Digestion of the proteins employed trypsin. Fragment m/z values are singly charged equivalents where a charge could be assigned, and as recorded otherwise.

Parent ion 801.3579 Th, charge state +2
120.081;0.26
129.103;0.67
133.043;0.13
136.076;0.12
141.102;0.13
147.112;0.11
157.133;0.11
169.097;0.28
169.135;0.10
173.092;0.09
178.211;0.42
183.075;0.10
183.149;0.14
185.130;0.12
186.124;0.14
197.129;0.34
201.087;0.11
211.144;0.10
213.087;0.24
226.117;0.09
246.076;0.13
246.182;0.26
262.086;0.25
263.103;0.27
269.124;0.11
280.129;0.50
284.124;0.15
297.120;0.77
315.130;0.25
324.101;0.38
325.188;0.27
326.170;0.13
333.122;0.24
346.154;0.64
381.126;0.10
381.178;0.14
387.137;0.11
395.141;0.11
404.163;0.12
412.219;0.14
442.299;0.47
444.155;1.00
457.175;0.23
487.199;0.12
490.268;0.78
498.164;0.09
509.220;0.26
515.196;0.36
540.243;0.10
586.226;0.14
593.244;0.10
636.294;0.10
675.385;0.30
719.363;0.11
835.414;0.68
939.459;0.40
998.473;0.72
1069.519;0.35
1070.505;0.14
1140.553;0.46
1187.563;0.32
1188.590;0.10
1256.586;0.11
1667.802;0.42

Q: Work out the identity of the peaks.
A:
280.129 → y2 +NF
490.268 → y4 +PI
675.385 → y6 +GK
835.414 → y7 +C(+57.02)
998.473 → y8 +Y
1069.519 → y9 +A
1140.553 → y10 +A
201.087 → b2 +EA
315.130 → b3 +N
263.103 → y2-NH3
183.075 → b2-H2O
297.120 → b3-H2O
444.155 → b4-H2O
515.196 → b5-H2O
540.243 → b6-CH4SO
586.226 → b6-H2O
173.092 → a2
183.149 → int(PI-CO)
186.124 → int(GK)
211.144 → int(PI)
262.086 → int(NM(+15.99))
324.101 → int(YC(+57.02))
325.188 → int(PIN)
333.122 → int(ANM(+15.99))
346.154 → int(C(+57.02)GK)
381.126 → int(YC(+57.02)G)
395.141 → int(AYC(+57.02))
404.163 → int(ANM(+15.99)A)
509.220 → int(YC(+57.02)GK)
120.081 → F immonium
133.043 → C(cam) immonium
136.076 → Y immonium

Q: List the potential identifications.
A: EANM(+15.99)AAYC(+57.02)GKPINF (99%)

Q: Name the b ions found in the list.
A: b2 and b3.

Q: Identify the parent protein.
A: Dihydrolipoyl dehydrogenase (LOC113502406, A0A7E5WGD2, Trichoplusia ni), residues 482 to 495.

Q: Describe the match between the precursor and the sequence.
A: The m/z should be 801.3580 in theory, so the error is -0.1 ppm.